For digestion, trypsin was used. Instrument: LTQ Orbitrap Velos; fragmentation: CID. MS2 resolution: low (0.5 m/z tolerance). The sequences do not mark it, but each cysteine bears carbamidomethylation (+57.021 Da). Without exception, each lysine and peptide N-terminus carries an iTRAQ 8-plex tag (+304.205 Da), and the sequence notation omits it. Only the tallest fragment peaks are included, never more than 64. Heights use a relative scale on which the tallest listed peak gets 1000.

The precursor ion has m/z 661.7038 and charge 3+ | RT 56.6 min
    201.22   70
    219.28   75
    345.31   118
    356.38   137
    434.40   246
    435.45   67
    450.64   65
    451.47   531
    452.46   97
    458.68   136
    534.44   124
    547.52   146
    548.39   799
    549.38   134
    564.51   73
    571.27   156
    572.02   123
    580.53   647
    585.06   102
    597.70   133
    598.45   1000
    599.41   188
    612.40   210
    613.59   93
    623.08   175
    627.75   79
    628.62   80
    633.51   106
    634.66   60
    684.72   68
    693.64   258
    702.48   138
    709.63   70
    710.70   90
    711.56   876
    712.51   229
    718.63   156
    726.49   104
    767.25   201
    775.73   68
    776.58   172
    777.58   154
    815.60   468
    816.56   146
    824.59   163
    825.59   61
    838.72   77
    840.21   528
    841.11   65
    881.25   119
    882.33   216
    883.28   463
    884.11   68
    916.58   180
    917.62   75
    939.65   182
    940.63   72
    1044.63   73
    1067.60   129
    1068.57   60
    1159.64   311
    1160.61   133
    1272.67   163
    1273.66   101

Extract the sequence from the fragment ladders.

The precursor m/z of 661.7038 at charge 3+ translates to a neutral mass of 1982.090 Da.

The y ladder begins at 19.018 (water plus a proton) and is read from the C-terminus:
y1 451.47: +432.45 = K(+304.21)
y2 598.45: +146.98 = tentatively F, or M(+15.99)
y3 711.56: +113.11 = L/I
y4 824.59: +113.03 = L/I
y5 939.65: +115.06 = D
y6 1067.60: +127.95 = Q
Mass difference, last y ion to MH+: 915.50 = residues left unassigned

b ladder from the N-terminus, baseline proton = 1.007:
b2 548.39: +547.38 = a gap, perhaps D + Q, or E + N, or G + W, or R + S, after taking off the terminal +304.21
b4 702.48: +154.09 = a gap, perhaps G + P
b5 815.60: +113.12 = L/I
b6 916.58: +100.98 = T
b7 1044.63: +128.05 = Q
b8 1159.64: +115.01 = D
b9 1272.67: +113.03 = L/I
From the end of the b ladder to the whole peptide (MH+, less water): 692.42 = residues left unassigned

That gives (547.38 Da)(154.09 Da)LTQDLL(146.98 Da)K; these steps do not settle the rest. L = Leu or Ile.

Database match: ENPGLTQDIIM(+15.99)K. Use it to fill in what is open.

547.38 = (+304.21)-EN (calculated 547.291)
154.09 = PG (calculated 154.074)
146.98 = M(+15.99) (calculated 147.035)
Peptide mass: 1982.097 Da (calculated).

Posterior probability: 0.99
Fragment ions: 356.38 = y3++ | 434.40 = b1 or y1-NH3 | 451.47 = y1 | 452.46 = y1 13C | 534.44 = y6++ | 548.39 = b2 | 549.38 = b2 13C | 580.53 = b8++ | 585.06 = y7++ | 598.45 = y2 | 599.41 = y2 13C | 693.64 = b10++ | 702.48 = b4 | 709.63 = y10-H2O++ | 711.56 = y3 | 712.51 = y3 13C | 718.63 = y10++ | 767.25 = b11++ or y11-NH3++ | 775.73 = y11++ | 815.60 = b5 | 816.56 = b5 13C | 824.59 = y4 | 825.59 = y4 13C | 916.58 = b6 | 917.62 = b6 13C | 939.65 = y5 | 940.63 = y5 13C | 1044.63 = b7 | 1067.60 = y6 | 1068.57 = y6 13C | 1159.64 = b8 | 1160.61 = b8 13C | 1272.67 = b9 | 1273.66 = b9 13C